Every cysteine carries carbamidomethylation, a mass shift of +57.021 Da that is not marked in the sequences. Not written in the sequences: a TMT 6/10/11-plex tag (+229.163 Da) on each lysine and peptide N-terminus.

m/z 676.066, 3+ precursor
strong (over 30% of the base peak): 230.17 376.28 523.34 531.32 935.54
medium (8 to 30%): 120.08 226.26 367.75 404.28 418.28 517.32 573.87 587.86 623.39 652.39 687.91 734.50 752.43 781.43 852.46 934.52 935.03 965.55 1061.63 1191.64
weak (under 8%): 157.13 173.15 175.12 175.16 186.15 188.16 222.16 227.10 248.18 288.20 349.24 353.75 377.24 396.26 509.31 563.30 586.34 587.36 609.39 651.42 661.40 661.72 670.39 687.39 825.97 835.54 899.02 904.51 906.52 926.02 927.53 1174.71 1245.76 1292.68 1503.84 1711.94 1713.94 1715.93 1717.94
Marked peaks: 376.28 y1 +K, 523.34 y2 +F, 652.39 y3 +E, 781.43 y4 +E, 852.46 y5 +A, 965.55 y6 +L, 1191.64 y8 +PE, 1292.68 y9 +T, 377.24 b1 +F, 734.50 b2 +K, 367.75 b2^2, 835.54 b3 +T, 418.28 b3^2, 1061.63 b5 +PE, 531.32 b5^2, 1174.71 b6 +L, 587.86 b6^2, 1245.76 b7 +A, 623.39 b7^2, 687.91 b8^2 +E, 1503.84 b9 +E, 752.43 b9^2, 349.24 a1, 670.39 precursor-NH3^3, 227.10 int. PE, 120.08 Imm-F, 230.17 cleaved tag
Candidates:
* FKTPELAEEFK, 99%
Mods: only the fixed ones | Elemental formula: C87[13C]12H155N16[15N]3O25 | Theoretical neutral mass: 2025.1755 Da | Bonds covered: 9 of 10 | Measured neutral mass: 2025.176 Da | Order taken from the database: P4-E5

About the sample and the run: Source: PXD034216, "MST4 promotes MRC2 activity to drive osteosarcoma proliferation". The sample originates from Homo sapiens. Sample conditions: strain: SaOS-2; material: osteosarcoma cells; tmt mix: MST4 overexpression and empty vector control, three replicates each. The peptides come from proteins digested with trypsin. Mass spectrometer: Orbitrap Fusion. Fragmentation method: HCD.